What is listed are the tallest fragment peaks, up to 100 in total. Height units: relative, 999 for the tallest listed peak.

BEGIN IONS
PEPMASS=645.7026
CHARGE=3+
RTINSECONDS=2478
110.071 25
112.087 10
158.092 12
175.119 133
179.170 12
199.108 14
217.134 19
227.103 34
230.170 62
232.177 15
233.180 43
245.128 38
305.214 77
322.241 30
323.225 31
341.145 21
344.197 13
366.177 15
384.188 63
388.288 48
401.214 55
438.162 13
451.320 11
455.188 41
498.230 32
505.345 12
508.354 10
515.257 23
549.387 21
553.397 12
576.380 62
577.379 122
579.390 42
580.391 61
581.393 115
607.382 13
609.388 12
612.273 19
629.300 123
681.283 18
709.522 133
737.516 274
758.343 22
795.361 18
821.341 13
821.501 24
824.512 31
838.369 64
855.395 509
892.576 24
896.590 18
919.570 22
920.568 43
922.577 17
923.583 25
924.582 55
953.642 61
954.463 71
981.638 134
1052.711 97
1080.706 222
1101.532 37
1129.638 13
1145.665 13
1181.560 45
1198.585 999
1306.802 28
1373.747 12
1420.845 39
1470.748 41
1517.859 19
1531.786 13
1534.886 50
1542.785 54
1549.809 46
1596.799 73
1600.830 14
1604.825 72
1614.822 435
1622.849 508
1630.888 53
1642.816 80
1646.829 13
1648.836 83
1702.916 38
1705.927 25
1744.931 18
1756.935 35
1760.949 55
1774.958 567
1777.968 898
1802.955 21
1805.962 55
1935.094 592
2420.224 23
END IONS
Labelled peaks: y_1 175.119, y_3 401.214, y_4 515.257, y_5 629.300, y_6 758.343, y_7 855.395, y_8 954.463, y_9 1101.532, y_10 1198.585, b_1 737.516, b_3 981.638, b_4 1080.706, b_6 1306.802, b_7 1420.845, b_8 1534.886, y_1-NH3 158.092, y_3-NH3 384.188, y_4-NH3 498.230, y_5-NH3 612.273, y_7-NH3 838.369, y_10-NH3 1181.560, b_8-NH3 1517.859, a_1 709.522, a_3 953.642, a_4 1052.711, precursor 1935.094, internal PEN 341.145, internal PFV 344.197, internal PENN 455.188, internal PENNPE 681.283, immonium R-NH3 112.087, cleaved tag 305.214
Candidate peptides: {"(tmtpro)-K(tmtpro)PFVPENNPER": "99%"}
Mods: a TMTpro tag on the N-terminus and a TMTpro tag on K1 | Chemical formula: C75[13C]14H141N19[15N]4O24 | Mass error: -0.6 ppm | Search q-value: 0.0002 | Observed mass: 1934.086 Da | Order not fixed by the main ion series: P9-E10

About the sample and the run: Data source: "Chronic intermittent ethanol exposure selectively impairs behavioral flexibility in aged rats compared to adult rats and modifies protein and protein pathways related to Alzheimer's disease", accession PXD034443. Origin (species): Rattus norvegicus. Sample details: material: hippocampus; time: aged (70 weeks old at start); tmt mix: ethanol gavage and water gavage rats; fraction: 9. Digestion: trypsin. MS instrument: Q Exactive HF.